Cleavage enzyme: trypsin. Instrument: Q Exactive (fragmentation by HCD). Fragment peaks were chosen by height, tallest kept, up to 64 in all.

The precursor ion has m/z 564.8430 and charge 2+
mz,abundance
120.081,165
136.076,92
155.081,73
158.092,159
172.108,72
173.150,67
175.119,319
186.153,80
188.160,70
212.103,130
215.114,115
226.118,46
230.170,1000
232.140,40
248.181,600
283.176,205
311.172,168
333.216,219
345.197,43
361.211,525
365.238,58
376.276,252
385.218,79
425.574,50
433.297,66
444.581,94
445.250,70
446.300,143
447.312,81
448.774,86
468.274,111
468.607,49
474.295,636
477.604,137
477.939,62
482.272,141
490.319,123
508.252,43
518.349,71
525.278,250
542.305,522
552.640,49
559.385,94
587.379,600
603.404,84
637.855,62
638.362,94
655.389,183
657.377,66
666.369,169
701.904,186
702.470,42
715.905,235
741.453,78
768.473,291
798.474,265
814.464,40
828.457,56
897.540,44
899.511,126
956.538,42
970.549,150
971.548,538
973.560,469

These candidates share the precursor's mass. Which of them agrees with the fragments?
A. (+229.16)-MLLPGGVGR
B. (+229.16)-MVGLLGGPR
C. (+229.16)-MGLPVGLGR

The answer is A. Matched ions (b and y): 12 for A, 3 for B and 5 for C.

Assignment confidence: firm
Explained peaks: {"175.119": "y1 +R", "232.140": "y2 +G", "445.250": "y5 +GGV", "542.305": "y6 +P", "655.389": "y7 +L", "768.473": "y8 +L", "361.211": "b1 +(+229.16)-M", "474.295": "b2 +L", "587.379": "b3 +L", "741.453": "b5 +PG", "798.474": "b6 +G", "897.540": "b7 +V", "158.092": "y1-NH3", "215.114": "y2-NH3", "525.278": "y6-NH3", "638.362": "y7-NH3", "333.216": "a1", "446.300": "a2", "559.385": "a3", "155.081": "int(PG)", "212.103": "int(PGG)", "311.172": "int(PGGV)", "230.170": "tag ion"}